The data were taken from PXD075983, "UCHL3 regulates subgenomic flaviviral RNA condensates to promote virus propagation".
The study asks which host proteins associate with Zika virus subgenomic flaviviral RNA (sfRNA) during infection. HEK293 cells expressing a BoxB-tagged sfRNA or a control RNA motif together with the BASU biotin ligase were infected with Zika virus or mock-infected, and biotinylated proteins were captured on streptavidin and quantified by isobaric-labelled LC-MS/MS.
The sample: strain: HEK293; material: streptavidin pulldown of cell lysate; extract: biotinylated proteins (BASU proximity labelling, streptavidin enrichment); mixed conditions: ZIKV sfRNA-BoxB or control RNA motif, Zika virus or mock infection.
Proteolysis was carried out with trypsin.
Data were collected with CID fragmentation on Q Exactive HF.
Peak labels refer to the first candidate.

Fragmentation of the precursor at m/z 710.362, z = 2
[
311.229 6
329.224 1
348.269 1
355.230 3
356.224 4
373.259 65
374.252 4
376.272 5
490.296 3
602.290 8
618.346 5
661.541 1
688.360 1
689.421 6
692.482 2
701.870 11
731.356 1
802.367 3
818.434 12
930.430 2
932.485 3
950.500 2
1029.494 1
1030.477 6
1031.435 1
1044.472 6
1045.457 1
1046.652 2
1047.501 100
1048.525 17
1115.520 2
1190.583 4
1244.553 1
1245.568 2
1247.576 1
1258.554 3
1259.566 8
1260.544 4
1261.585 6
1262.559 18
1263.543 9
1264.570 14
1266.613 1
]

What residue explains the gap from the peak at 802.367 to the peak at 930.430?
With a residue mass of 128.059, glutamine (Q) matches the gap of 128.063.

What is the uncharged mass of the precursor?
1418.709 Da, from (m/z − 1.00728) × 2.

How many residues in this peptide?
Length: 10 residues.

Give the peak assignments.
m/z 602.290: y(5)
m/z 802.367: y(7)
m/z 930.430: y(8)
m/z 1044.472: y(9)
m/z 490.296: b(2)
m/z 618.346: b(3)
m/z 818.434: b(5)
m/z 932.485: b(6)
m/z 1047.501: b(7)
m/z 1029.494: b(7)-H2O
m/z 1030.477: b(7)-NH3

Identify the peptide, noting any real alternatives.
[TMTpro]-ANQAENDPTR
Conf.: 99%
Not ruled out: none close